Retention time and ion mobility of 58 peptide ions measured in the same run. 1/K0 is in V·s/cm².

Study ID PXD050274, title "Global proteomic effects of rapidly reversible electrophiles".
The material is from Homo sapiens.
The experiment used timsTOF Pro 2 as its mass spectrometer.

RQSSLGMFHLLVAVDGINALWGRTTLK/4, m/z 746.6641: 47.4 min, 1/K0 0.975
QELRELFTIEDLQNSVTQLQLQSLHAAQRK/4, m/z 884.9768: 45.0 min, 1/K0 1.020
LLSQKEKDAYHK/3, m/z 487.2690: 13.7 min, 1/K0 0.755
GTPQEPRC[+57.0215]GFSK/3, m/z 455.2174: 17.8 min, 1/K0 0.722
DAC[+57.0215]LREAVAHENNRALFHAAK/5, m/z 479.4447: 23.8 min, 1/K0 0.779
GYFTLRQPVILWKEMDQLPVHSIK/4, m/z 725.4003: 42.3 min, 1/K0 0.941
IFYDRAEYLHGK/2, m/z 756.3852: 24.6 min, 1/K0 1.023
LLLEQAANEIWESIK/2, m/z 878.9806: 52.2 min, 1/K0 1.084
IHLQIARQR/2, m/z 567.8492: 19.9 min, 1/K0 0.901
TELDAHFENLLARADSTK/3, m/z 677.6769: 34.9 min, 1/K0 0.925
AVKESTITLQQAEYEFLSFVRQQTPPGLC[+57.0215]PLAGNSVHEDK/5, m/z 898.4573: 50.3 min, 1/K0 1.098
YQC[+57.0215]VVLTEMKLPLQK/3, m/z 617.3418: 37.8 min, 1/K0 0.906
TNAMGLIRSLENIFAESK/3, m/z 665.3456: 51.8 min, 1/K0 0.828
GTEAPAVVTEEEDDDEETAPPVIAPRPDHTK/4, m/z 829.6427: 29.2 min, 1/K0 0.971
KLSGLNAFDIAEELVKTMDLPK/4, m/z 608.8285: 52.4 min, 1/K0 0.838
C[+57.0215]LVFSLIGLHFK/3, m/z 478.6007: 45.6 min, 1/K0 0.776
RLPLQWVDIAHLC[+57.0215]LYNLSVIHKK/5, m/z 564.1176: 43.3 min, 1/K0 0.754
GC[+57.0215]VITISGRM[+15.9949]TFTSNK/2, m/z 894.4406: 26.8 min, 1/K0 1.146
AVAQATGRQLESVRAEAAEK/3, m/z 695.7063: 22.6 min, 1/K0 0.950
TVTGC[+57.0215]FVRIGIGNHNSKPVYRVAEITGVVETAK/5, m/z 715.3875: 33.4 min, 1/K0 0.974
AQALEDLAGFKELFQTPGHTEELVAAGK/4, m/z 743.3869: 43.1 min, 1/K0 0.967
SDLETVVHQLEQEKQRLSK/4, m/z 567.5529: 37.0 min, 1/K0 0.756
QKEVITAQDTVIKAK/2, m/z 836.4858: 21.8 min, 1/K0 1.093
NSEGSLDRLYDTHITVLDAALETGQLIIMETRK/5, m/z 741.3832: 53.0 min, 1/K0 0.916
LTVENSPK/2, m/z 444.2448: 17.5 min, 1/K0 0.789
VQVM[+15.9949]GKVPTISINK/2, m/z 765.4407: 27.3 min, 1/K0 1.015
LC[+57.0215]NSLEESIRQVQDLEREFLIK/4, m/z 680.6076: 49.1 min, 1/K0 0.873
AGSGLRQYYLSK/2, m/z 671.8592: 24.2 min, 1/K0 0.975
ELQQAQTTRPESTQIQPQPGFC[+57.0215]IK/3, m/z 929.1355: 29.4 min, 1/K0 0.990
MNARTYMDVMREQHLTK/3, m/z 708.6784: 27.9 min, 1/K0 0.924
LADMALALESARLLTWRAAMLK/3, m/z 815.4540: 48.4 min, 1/K0 1.051
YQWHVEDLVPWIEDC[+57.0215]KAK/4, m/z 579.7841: 42.3 min, 1/K0 0.856
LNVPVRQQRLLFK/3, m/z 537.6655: 28.4 min, 1/K0 0.788
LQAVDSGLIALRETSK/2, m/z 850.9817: 32.6 min, 1/K0 1.127
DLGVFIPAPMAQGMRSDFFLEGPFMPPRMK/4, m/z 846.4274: 51.9 min, 1/K0 1.013
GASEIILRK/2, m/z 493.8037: 21.8 min, 1/K0 0.829
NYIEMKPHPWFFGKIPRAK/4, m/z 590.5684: 31.8 min, 1/K0 0.848
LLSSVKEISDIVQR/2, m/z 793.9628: 34.7 min, 1/K0 1.106
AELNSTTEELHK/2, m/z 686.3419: 19.7 min, 1/K0 0.948
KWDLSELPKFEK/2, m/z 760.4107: 34.4 min, 1/K0 1.011
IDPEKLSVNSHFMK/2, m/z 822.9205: 28.1 min, 1/K0 1.053
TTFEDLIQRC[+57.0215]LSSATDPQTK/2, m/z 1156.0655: 43.3 min, 1/K0 1.248
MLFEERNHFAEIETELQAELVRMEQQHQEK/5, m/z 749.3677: 44.2 min, 1/K0 0.950
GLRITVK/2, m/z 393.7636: 21.3 min, 1/K0 0.739
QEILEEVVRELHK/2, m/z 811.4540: 37.5 min, 1/K0 1.063
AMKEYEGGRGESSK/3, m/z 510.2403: 12.5 min, 1/K0 0.771
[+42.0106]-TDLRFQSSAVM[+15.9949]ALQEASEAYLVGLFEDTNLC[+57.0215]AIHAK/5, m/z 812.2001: 56.3 min, 1/K0 0.989
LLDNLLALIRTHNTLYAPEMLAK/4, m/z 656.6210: 48.2 min, 1/K0 0.908
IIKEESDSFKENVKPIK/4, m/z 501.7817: 22.1 min, 1/K0 0.816
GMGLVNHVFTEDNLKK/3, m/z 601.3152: 29.3 min, 1/K0 0.856
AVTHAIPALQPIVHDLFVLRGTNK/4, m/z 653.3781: 42.1 min, 1/K0 0.877
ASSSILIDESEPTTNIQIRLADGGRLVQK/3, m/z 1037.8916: 36.2 min, 1/K0 1.150
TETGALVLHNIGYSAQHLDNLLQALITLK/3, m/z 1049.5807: 56.2 min, 1/K0 1.157
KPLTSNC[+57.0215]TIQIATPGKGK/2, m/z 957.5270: 23.1 min, 1/K0 1.121
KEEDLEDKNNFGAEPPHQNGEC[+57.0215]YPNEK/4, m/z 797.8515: 22.1 min, 1/K0 0.961
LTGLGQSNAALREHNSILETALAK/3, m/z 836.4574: 33.0 min, 1/K0 1.029
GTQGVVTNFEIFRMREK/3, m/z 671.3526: 33.6 min, 1/K0 0.886
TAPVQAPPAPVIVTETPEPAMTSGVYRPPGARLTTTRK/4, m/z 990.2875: 33.2 min, 1/K0 1.127